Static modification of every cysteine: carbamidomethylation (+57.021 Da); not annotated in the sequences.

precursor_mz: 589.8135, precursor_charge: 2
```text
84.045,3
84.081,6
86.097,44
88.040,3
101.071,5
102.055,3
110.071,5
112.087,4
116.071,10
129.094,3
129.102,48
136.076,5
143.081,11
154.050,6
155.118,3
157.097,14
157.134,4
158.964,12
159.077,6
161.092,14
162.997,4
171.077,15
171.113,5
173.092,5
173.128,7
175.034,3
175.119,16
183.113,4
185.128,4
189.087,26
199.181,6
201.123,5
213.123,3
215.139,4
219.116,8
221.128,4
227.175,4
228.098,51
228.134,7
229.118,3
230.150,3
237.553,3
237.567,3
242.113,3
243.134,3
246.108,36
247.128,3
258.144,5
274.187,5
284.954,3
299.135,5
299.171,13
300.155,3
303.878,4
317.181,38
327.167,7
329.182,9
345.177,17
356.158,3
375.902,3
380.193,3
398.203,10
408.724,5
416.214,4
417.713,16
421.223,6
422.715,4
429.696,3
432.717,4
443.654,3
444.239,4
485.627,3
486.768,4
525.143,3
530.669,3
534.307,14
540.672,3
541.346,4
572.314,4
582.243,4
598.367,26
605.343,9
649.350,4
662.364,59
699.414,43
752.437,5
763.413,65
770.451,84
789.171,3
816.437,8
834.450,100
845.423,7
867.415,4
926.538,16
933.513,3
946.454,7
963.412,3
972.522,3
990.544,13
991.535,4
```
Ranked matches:
* STGVATGALM[+15.9949]VR, firm, 99%
Intensity explained: 76% | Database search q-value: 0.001 | Protein's organism: Candidatus Nitrosocaldus | Peptide ends: one end was not made by the enzyme
Fragment annotation:
86.097,imm. L/I
112.087,imm. R-NH3
129.102,internal-GV-CO
157.097,internal-GV
157.134,internal-AL-CO
159.077,internal-TG
161.092,a2
171.077,b2-H2O
171.113,internal-VA
173.092,internal-AT
175.119,y1
185.128,internal-AL
189.087,b2
228.098,b3-H2O
228.134,internal-GVA
246.108,b3
258.144,internal-TGV
274.187,y2
317.181,a4
327.167,b4-H2O
329.182,internal-TGVA
345.177,b4
398.203,b5-H2O
408.724,y8-H2O(2+)
416.214,b5
421.223,y3
486.768,y10-H2O(2+)
534.307,y4
541.346,y5-CH4SO
598.367,y6-CH4SO
605.343,y5
662.364,y6
699.414,y7-CH4SO
763.413,y7
770.451,y8-CH4SO
816.437,y8-H2O
834.450,y8
926.538,y10-CH4SO
933.513,y9
972.522,y10-H2O
990.544,y10
991.535,y10 M+1

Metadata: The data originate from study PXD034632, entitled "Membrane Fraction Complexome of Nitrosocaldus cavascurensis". Biological source: Candidatus Nitrosocaldus cavascurensis. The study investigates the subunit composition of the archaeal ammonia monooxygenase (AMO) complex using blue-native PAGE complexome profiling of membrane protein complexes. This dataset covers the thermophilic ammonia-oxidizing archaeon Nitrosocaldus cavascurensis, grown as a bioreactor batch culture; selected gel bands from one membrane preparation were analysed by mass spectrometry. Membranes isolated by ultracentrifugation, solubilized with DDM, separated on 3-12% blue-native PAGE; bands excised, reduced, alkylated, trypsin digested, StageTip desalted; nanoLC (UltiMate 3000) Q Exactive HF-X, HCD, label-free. Conditions of this sample: material: cell membrane fraction; medium: freshwater medium with 1 mM ammonium chloride and 1 mM pyruvate; setting: bioreactor batch culture at 68 °C, pH 7.0; extract: n-dodecyl-beta-D-maltoside solubilized membrane proteins, blue-native PAGE gel bands. The digest was prepared with trypsin. Processing: isotope clusters collapsed and converted to charge 1; other peaks left as measured.